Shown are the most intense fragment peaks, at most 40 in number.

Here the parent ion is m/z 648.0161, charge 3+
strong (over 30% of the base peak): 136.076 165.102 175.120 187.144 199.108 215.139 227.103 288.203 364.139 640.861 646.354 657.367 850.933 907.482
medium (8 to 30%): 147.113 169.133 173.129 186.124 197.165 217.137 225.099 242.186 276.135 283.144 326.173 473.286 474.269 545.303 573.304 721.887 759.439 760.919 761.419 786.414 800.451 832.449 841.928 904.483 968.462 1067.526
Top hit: KLEEEARQAQITAGELR
Match probability: 99%
Mods: none | Chemical formula: C81H140N26O29 | Calculated monoisotopic mass: 1941.0280 Da | Explained intensity: 49% | Protein: OmpA-like domain-containing protein (NITMOv2_2507, A0A0K2GD97) | Protein's organism: Nitrospira moscoviensis | Precursor neutral mass: 1941.026 Da | Order not fixed by the main ion series: A6-Q10, G14-E15
Assigned peaks: 175.120 -> y(1), 187.144 -> internal IT-CO, 215.139 -> internal IT, 242.186 -> b(2), 288.203 -> y(2), 474.269 -> y(4), 545.303 -> y(5), 646.354 -> y(6), 657.367 -> y(12) 2+, 721.887 -> y(13) 2+, 759.439 -> y(7), 786.414 -> y(14) 2+, 841.928 -> y(15)-H2O 2+, 850.933 -> y(15) 2+, 907.482 -> y(16) 2+

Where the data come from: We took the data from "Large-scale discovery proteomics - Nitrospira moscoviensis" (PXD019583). The sample was taken from Nitrospira moscoviensis. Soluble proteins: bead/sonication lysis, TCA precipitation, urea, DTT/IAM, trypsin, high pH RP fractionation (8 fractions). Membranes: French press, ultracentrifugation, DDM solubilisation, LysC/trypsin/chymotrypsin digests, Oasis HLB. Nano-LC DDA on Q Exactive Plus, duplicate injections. Digest: trypsin.